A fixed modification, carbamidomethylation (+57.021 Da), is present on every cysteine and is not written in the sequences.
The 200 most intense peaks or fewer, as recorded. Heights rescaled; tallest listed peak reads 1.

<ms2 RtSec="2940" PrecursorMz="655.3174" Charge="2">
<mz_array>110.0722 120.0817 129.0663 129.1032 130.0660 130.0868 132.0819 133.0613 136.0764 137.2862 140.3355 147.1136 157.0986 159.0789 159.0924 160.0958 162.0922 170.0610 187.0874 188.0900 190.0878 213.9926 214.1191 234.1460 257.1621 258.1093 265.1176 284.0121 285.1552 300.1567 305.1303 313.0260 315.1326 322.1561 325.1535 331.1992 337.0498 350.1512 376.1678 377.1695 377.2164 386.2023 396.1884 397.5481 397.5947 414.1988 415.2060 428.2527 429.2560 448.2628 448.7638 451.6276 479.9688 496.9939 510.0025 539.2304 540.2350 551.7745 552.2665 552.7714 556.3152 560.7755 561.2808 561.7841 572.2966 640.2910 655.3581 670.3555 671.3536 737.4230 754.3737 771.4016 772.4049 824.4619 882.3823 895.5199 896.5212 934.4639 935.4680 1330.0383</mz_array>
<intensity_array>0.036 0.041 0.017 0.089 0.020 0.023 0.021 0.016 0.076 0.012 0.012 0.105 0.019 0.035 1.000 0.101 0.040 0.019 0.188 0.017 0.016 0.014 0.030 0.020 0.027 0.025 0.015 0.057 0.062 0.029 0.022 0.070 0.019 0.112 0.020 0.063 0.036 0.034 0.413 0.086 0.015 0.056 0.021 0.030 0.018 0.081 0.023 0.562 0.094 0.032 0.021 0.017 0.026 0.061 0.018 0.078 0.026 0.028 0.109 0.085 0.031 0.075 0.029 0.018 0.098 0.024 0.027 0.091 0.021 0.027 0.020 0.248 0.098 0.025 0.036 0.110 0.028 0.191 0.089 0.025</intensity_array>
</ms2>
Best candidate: [+42.0106]-FWYTNQPPSK [0.99]
PTMs: acetylation on the N-terminus
Calculated monoisotopic mass: 1308.6139 Da
Precursor error: +4.9 ppm
Intensity explained: 73%
Bonds covered: 9 of 9
Protein: Transmembrane protein 182 (TMEM182, Q6ZP80)
Residues: 75-84
Species: Homo sapiens
Precursor neutral mass: 1308.620 Da
Matched peaks: 147.11: y1 | 234.15: y2 | 331.20: y3 | 428.25: y4 | 556.32: y5 | 670.36: y6 | 771.40: y7 | 386.20: y7^2+ | 934.46: y8 | 560.78: y9^2+ | 190.09: b1 | 376.17: b2 | 539.23: b3 | 882.38: b6 | 129.10: y1-H2O | 130.09: y1-NH3 | 754.37: y7-NH3 | 551.77: y9-H2O^2+ | 552.27: y9-NH3^2+ | 162.09: a1 | 265.12: internal-YT | 322.16: internal-WY-CO | 350.15: internal-WY | 120.08: imm(F) | 136.08: imm(Y) | 159.09: imm(W) | 160.10: imm(W) M+1 | 377.17: b2 M+1 | 429.26: y4 M+1 | 540.24: b3 M+1 | 552.77: y9-NH3^2+ M+1 | 561.28: y9^2+ M+1 | 561.78: y9^2+ M+2 | 671.35: y6 M+1 | 772.40: y7 M+1 | 935.47: y8 M+1

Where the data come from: This one is from Homo sapiens. Proteolysis: trypsin. Fragmented using HCD.